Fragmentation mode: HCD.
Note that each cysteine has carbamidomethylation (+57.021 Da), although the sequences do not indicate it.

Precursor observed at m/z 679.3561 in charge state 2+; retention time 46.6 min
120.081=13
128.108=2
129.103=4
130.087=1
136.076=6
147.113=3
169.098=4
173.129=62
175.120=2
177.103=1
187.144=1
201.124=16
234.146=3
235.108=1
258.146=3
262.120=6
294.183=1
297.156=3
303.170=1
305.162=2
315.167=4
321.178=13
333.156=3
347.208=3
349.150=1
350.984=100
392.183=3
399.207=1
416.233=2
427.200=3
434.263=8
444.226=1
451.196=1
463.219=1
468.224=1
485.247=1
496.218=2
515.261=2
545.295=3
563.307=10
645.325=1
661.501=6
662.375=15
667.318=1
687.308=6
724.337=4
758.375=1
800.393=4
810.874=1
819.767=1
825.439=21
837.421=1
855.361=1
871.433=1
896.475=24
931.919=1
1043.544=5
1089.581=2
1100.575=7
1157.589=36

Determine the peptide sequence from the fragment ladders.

The precursor m/z of 679.3561 at charge 2+ translates to a neutral mass of 1356.698 Da.

Here is the y series, read from the C-terminus and starting from water plus a proton (19.018):
y1 147.113: +128.095 = K
y2 234.146: +87.033 = S
y3 321.178: +87.032 = S
y4 434.263: +113.085 = L/I
y5 563.307: +129.044 = E
y6 662.375: +99.068 = V
y7 825.439: +163.064 = Y
y8 896.475: +71.036 = A
y9 1043.544: +147.069 = F
y10 1100.575: +57.031 = G
y11 1157.589: +57.014 = G
The gap from the last y ion to the whole peptide (MH+) is 200.12, which corresponds to possibly L/I + S, or T + V (order not shown)

The b-ion series, read from the N-terminus, with a start of 1.007 (one proton):
b2 201.124: +200.117 = possibly L/I + S, or T + V (order not shown)
b3 258.146: +57.022 = G
b4 315.167: +57.021 = G

So far the sequence reads [200.117]GGFAYVELSSK, with masses in place of the unread parts. L is written for L/I.

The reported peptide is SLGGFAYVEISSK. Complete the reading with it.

The gap of 200.117 is SL, calculated 200.116.
Calculated mass 1356.693 Da; observed 1356.698 Da.

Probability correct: 99%
Fragment annotation:
120.081: F immonium
129.103: y1-H2O
130.087: y1-NH3
136.076: Y immonium
147.113: y1
173.129: a2
201.124: b2
234.146: y2
235.108: int(AY)
258.146: b3
262.120: int(GGF)
297.156: b4-H2O
303.170: y3-H2O
315.167: b4
321.178: y3
333.156: int(GGFA)
392.183: int(YVE)
434.263: y4
444.226: b5-H2O
463.219: int(AYVE)
515.261: b6-H2O
545.295: y5-H2O
563.307: y5
662.375: y6
825.439: y7
896.475: y8
1043.544: y9
1100.575: y10
1157.589: y11